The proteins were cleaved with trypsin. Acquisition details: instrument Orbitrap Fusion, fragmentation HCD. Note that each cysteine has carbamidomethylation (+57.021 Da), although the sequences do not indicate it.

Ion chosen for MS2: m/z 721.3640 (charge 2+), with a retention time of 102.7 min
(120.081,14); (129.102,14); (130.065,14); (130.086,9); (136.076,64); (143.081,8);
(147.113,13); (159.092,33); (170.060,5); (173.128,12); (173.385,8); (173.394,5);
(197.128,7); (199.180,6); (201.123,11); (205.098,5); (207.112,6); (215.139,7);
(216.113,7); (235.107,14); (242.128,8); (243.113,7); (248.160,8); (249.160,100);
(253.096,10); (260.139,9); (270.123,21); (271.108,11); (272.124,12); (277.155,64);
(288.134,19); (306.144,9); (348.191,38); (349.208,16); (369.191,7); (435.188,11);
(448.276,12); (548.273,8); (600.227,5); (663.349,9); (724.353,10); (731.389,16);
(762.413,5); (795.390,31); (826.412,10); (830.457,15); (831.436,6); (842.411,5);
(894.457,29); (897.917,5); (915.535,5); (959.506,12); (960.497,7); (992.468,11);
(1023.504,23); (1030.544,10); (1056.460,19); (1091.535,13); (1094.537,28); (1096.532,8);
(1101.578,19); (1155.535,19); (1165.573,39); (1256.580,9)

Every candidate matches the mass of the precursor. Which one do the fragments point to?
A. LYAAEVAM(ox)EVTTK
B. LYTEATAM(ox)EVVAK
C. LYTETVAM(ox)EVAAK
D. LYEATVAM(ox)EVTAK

A, that is, LYAAEVAM(ox)EVTTK. b and y ions with a match: 13 for A, 3 for B, 3 for C and 3 for D.

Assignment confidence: 99%
What each peak is: 129.10 y1-H2O | 130.09 y1-NH3 | 136.08 imm(Y) | 143.08 internal AA | 147.11 y1 | 173.13 internal VT-CO | 201.12 internal VT | 207.11 internal YA-CO | 235.11 internal YA | 248.16 y2 | 249.16 a2 | 272.12 internal AAE | 277.16 b2 | 306.14 internal YAA | 348.19 b3 | 349.21 y3 | 435.19 internal YAAE | 448.28 y4 | 548.27 b5 | 724.35 y6 | 731.39 y7-CH4SO | 795.39 y7 | 830.46 y8-CH4SO | 894.46 y8 | 959.51 y9-CH4SO | 1023.50 y9 | 1030.54 y10-CH4SO | 1094.54 y10 | 1101.58 y11-CH4SO | 1165.57 y11